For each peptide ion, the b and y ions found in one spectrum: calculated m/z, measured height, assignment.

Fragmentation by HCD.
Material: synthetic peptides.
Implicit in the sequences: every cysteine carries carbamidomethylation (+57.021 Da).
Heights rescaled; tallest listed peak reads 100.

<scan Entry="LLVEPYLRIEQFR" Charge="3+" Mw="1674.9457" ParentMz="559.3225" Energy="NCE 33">
<mz>175.119 227.175 290.148 322.187 326.244 424.741 450.246 481.283 562.814 579.289 611.341 675.862 692.373 725.396 781.938</mz>
<intensity>6 24 1 1 3 2 2 1 2 1 53 28 2 100 18</intensity>
<label>"y1" "b2" "y4(2+)" "y2" "b3" "y6(2+)" "y3" "y7(2+)" "y8(2+)" "y4" "y9(2+)" "y10(2+)" "y5" "y11(2+)" "y12(2+)"</label>
</scan>

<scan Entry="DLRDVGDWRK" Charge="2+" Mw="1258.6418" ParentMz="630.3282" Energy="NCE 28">
<mz>147.113 385.219 489.293 500.246 516.273 557.275 572.815 599.315 656.336 760.410 771.363 875.437 957.442 1031.538</mz>
<intensity>3 4 98 6 3 13 92 3 16 6 100 3 2 1</intensity>
<label>"y1" "b3" "y3" "b4" "y8(2+)" "b9(2+)" "y9(2+)" "b5" "b6" "y6" "b7" "y7" "b8" "y8"</label>
</scan>

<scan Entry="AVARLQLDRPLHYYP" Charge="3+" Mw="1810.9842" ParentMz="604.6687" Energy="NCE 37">
<mz>116.071 171.113 242.150 279.134 398.251 512.307 560.833 617.375 639.394 685.904 767.436 848.968 867.505 1060.521 1233.743</mz>
<intensity>40 3 1 11 2 8 2 48 4 100 18 3 13 2 2</intensity>
<label>"y1" "b2" "b3" "y2" "b4" "b9(2+)" "b10(2+)" "b11(2+)" "b6" "b12(2+)" "b13(2+)" "b14(2+)" "b8" "y8" "b11"</label>
</scan>

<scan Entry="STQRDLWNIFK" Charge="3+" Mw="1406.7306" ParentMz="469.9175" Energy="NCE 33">
<mz>147.113 189.087 261.158 294.181 294.640 407.265 444.222 473.247 501.244 521.308 546.303 588.274 610.333 660.857 701.358 707.388 820.472 887.437 1001.480</mz>
<intensity>48 21 4 100 4 23 5 4 13 50 7 66 53 22 52 33 3 6 11</intensity>
<label>"y1" "b2" "y4(2+)" "y2" "b5(2+)" "y3" "b7(2+)" "b4" "b8(2+)" "y4" "y8(2+)" "b5" "y9(2+)" "y10(2+)" "b6" "y5" "y6" "b7" "b8"</label>
</scan>

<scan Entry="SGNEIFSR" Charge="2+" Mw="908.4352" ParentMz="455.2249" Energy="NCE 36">
<mz>145.061 175.119 259.104 261.655 262.151 388.146 409.219 501.230 522.303 651.346 765.389 822.410</mz>
<intensity>25 33 13 1 29 8 100 1 60 28 14 8</intensity>
<label>"b2" "y1" "b3" "y4(2+)" "y2" "b4" "y3" "b5" "y4" "y5" "y6" "y7"</label>
</scan>

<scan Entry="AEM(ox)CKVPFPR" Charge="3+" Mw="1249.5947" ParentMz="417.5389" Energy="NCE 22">
<mz>136.589 175.119 201.087 258.650 272.172 308.184 318.628 348.122 368.162 372.232 416.688 419.240 452.247 490.222 508.153 516.293 525.765 590.286 615.361 636.248 735.316 743.456</mz>
<intensity>1 1 9 31 9 2 9 2 17 1 3 6 4 1 4 100 31 10 2 17 10 1</intensity>
<label>"y2(2+)" "y1" "b2" "y4(2+)" "y2" "y5(2+)" "b5(2+)" "b3" "b6(2+)" "y6(2+)" "b7(2+)" "y3" "y7(2+)" "b8(2+)" "b4" "y4" "y8(2+)" "y9(2+)" "y5" "b5" "b6" "y6"</label>
</scan>

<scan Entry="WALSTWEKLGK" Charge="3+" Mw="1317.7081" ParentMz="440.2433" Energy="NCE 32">
<mz>147.113 204.134 223.160 258.124 317.218 380.721 431.245 445.313 474.761 531.303 566.822 574.356 760.435 861.483 948.515</mz>
<intensity>44 47 9 37 52 24 44 59 76 35 55 100 75 43 82</intensity>
<label>"y1" "y2" "y4(2+)" "b2" "y3" "y6(2+)" "y7(2+)" "y4" "y8(2+)" "y9(2+)" "y10(2+)" "y5" "y6" "y7" "y8"</label>
</scan>

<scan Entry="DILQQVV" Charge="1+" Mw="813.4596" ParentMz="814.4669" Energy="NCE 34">
<mz>118.086 217.155 229.118 342.202 470.261 473.272 586.356 598.320 697.388</mz>
<intensity>15 10 100 62 36 4 2 31 9</intensity>
<label>"y1" "y2" "b2" "b3" "b4" "y4" "y5" "b5" "b6"</label>
</scan>

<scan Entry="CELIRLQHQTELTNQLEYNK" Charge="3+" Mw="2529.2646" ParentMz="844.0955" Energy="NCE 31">
<mz>147.113 261.156 290.081 403.165 424.219 457.250 525.779 553.262 589.809 640.332 666.346 672.350 704.854 761.396 785.434 794.404 809.397 811.920 868.941 908.447 913.492 932.970 989.512 1008.019 1009.495 1050.551 1054.034 1121.103 1122.579 1135.565 1251.622 1352.669</mz>
<intensity>32 45 32 31 57 7 41 23 100 34 28 18 72 43 17 15 10 20 20 28 93 54 27 7 40 71 27 16 32 5 17 42</intensity>
<label>"y1" "y2" "b2" "b3" "y3" "b7(2+)" "b8(2+)" "y4" "b9(2+)" "b10(2+)" "y5" "b5" "b11(2+)" "b12(2+)" "b6" "y6" "y13(2+)" "b13(2+)" "b14(2+)" "y7" "b7" "b15(2+)" "b16(2+)" "y16(2+)" "y8" "b8" "b17(2+)" "y18(2+)" "y9" "b18(2+)" "y10" "y11"</label>
</scan>

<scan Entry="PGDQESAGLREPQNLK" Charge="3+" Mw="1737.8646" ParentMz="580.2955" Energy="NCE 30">
<mz>147.113 155.081 260.197 270.108 398.167 527.804 570.768 606.838 671.360 683.323 735.389 740.345 792.902 821.413</mz>
<intensity>36 27 10 16 7 7 51 25 18 26 45 38 41 100</intensity>
<label>"y1" "b2" "y2" "b3" "b4" "y9(2+)" "b11(2+)" "y11(2+)" "y12(2+)" "b13(2+)" "y13(2+)" "b14(2+)" "y14(2+)" "y15(2+)"</label>
</scan>

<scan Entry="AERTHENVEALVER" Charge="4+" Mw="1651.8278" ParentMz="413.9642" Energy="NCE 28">
<mz>175.119 202.119 258.661 298.151 304.162 362.672 403.230 419.694 458.236 465.256 469.228 516.314 533.749 569.268 587.351 595.295 724.337 838.380</mz>
<intensity>30 10 3 2 45 7 100 70 2 2 61 21 78 81 18 8 3 7</intensity>
<label>"y1" "y3(2+)" "y4(2+)" "b5(2+)" "y2" "b6(2+)" "y3" "b7(2+)" "b4" "y8(2+)" "b8(2+)" "y4" "b9(2+)" "b10(2+)" "y5" "b5" "b6" "b7"</label>
</scan>

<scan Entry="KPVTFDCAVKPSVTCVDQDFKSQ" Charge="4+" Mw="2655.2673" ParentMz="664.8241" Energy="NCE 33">
<mz>147.076 226.155 234.108 255.140 312.653 325.223 344.687 362.203 376.682 415.222 424.702 426.271 434.196 444.232 460.221 483.730 509.272 509.755 510.938 563.745 573.340 573.802 622.329 624.299 665.845 678.333 688.366 715.379 716.675 752.357 765.903 837.407 845.918 848.397 867.384 895.452 919.434 952.966 966.453 1016.995 1018.503 1074.509 1126.483 1146.598</mz>
<intensity>59 27 72 2 2 42 5 100 12 3 8 18 10 3 18 3 91 3 8 2 17 5 5 88 59 3 29 55 2 39 29 18 41 12 68 6 21 11 12 2 71 3 2 16</intensity>
<label>"y1" "b2" "y2" "y4(2+)" "y5(2+)" "b3" "b6(2+)" "y3" "y6(2+)" "b11(3+)" "b7(2+)" "b4" "y7(2+)" "b12(3+)" "b8(2+)" "y8(2+)" "y4" "b9(2+)" "b14(3+)" "y9(2+)" "b5" "b10(2+)" "b11(2+)" "y5" "b12(2+)" "b18(3+)" "b6" "b13(2+)" "b19(3+)" "y6" "b14(2+)" "b22(3+)" "b15(2+)" "b7" "y7" "b16(2+)" "b8" "b17(2+)" "y8" "b18(2+)" "b9" "b19(2+)" "y9" "b10"</label>
</scan>